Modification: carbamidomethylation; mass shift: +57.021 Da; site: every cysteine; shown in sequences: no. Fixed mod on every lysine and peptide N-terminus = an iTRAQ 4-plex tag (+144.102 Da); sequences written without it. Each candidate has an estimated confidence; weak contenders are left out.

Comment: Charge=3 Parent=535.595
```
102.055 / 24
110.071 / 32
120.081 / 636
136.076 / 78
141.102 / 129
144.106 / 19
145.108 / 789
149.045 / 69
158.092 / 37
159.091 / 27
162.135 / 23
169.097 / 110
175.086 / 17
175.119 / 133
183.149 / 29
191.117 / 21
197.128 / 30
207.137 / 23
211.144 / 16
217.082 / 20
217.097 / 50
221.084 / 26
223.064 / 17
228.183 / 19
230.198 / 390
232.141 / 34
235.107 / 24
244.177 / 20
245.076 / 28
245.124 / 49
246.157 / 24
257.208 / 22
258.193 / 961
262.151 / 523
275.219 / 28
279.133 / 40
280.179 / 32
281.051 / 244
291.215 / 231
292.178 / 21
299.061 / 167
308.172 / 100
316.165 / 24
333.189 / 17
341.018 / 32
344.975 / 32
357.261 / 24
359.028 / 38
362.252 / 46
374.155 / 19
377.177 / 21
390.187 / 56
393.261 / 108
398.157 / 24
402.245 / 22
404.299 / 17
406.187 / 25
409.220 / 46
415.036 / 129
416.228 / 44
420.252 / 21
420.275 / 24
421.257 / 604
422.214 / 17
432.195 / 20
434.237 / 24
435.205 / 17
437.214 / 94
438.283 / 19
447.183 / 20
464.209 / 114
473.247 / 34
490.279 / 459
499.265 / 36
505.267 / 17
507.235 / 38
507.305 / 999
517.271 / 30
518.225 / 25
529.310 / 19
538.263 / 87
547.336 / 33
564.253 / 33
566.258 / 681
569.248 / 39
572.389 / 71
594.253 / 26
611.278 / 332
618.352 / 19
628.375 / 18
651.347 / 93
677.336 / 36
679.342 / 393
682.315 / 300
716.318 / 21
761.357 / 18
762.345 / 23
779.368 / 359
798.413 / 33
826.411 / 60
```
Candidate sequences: {"YEELFPAFSDSR": 0.99}
Modified residues: only the fixed ones; Calculated monoisotopic mass: 1603.7640 Da; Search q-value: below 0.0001; Protein match: Alpha-soluble NSF attachment protein (Napa, Q9DB05)
Ion assignments: immonium E = 102.055, immonium F = 120.081, immonium Y = 136.076, whole tag = 145.108, y1-NH3 = 158.092, y1 = 175.119, y2-NH3 = 245.124, y2 = 262.151, a1 = 280.179, b1 = 308.172, internal FPA = 316.165, y3 = 377.177, y7^2+ = 390.187, a2 = 409.220, b2 = 437.214, y4-NH3 = 447.183, y4 = 464.209, internal PAFSD = 518.225, a3 = 538.263, b3 = 566.258, y5-NH3 = 594.253, y5 = 611.278, a4 = 651.347, b4 = 679.342, y6 = 682.315, y7-H2O = 761.357, y7-NH3 = 762.345, y7 = 779.368, a5 = 798.413, b5 = 826.411

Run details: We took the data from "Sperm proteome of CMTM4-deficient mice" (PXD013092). Sample from Mus musculus. Recorded for this sample: material: sperm; itraq mix: Cmtm4 knockout and wild type. Digestion: trypsin. The data come from Q Exactive.